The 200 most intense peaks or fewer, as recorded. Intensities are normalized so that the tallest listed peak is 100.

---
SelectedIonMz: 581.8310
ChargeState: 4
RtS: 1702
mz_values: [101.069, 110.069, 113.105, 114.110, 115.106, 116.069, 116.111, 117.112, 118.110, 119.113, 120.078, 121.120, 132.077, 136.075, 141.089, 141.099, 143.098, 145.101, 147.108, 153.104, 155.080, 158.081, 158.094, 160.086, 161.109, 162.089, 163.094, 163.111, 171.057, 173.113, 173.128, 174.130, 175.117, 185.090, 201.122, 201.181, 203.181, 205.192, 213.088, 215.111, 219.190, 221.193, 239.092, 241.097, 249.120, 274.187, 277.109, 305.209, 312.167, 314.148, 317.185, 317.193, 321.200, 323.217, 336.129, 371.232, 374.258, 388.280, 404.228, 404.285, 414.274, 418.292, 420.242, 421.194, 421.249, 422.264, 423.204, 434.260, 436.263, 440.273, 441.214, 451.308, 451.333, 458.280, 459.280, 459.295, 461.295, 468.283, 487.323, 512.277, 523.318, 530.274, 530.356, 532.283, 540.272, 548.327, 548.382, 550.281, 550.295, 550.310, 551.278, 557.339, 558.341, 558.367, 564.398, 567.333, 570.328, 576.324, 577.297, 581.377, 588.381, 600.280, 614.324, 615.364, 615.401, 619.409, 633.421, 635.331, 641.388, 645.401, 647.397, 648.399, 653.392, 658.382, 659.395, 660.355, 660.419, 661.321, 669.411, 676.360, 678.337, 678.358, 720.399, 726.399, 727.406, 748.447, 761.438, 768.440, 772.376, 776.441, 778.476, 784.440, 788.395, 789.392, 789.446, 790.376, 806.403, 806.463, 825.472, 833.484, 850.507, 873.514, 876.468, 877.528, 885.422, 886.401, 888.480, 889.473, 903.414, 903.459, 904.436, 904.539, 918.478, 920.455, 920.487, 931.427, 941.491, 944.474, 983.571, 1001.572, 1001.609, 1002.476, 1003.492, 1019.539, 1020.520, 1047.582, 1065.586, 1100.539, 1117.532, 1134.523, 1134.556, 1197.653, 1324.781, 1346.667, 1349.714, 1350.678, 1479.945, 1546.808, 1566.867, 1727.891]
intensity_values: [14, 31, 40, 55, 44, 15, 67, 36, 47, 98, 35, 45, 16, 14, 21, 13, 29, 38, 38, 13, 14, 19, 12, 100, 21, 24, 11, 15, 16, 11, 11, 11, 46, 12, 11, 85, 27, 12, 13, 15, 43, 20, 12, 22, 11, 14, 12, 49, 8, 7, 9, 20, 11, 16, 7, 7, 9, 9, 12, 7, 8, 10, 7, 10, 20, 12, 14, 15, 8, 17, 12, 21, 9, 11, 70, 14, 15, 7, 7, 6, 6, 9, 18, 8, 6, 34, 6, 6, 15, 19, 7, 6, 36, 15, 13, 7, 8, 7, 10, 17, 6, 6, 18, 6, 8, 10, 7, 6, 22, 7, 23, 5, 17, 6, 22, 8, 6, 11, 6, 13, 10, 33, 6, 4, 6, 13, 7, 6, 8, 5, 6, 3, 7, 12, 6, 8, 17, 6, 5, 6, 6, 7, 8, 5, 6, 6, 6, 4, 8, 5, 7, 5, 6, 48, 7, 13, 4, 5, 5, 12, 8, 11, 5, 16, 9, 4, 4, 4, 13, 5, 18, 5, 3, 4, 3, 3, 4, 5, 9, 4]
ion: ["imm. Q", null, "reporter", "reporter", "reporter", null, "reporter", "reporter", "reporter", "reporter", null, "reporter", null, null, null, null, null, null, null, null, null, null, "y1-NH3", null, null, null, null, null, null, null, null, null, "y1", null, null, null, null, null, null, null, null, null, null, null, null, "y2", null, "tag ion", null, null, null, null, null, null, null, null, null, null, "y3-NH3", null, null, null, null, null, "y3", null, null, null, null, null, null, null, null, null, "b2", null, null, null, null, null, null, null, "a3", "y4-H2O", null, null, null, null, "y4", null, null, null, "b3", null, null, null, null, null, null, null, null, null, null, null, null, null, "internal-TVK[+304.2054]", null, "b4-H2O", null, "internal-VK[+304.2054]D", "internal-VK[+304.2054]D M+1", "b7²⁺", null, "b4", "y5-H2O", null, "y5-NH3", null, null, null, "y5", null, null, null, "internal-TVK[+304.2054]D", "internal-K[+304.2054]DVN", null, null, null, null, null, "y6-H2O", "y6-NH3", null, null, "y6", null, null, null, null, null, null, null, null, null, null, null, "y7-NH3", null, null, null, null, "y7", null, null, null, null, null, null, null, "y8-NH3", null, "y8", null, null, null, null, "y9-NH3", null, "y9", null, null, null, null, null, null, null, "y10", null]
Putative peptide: [+304.2054]-PGVTVK[+304.2054]DVNQQEFVR (near certain, 99%)
PTMs: an iTRAQ 8-plex tag on the N-terminus and an iTRAQ 8-plex tag on K6; Chemical formula: C89[13C]14H170N28[15N]2O30; Theoretical neutral mass: 2323.3110 Da; Error: -6.9 ppm; Matched intensity: 39%; Backbone bonds with an ion: 13 of 14; Taxon: Mus musculus; Measured neutral mass: 2323.295 Da; Order not fixed by the main ion series: P1-G2

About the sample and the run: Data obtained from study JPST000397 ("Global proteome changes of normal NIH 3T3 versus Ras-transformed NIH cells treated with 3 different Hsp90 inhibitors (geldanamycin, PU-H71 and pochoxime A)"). The sample is from Mus musculus. Experimental condition: material: cultured fibroblast cells; time: 24 h treatment; medium: DMEM with 10% fetal bovine serum; mixed in run: normal NIH-3T3 and Ras-transformed NIH-3T3 cells treated with vehicle (DMSO), geldanamycin, PU-H71 or pochoxime A. The protein sample was treated with trypsin for digestion. These spectra were measured on TripleTOF 5600.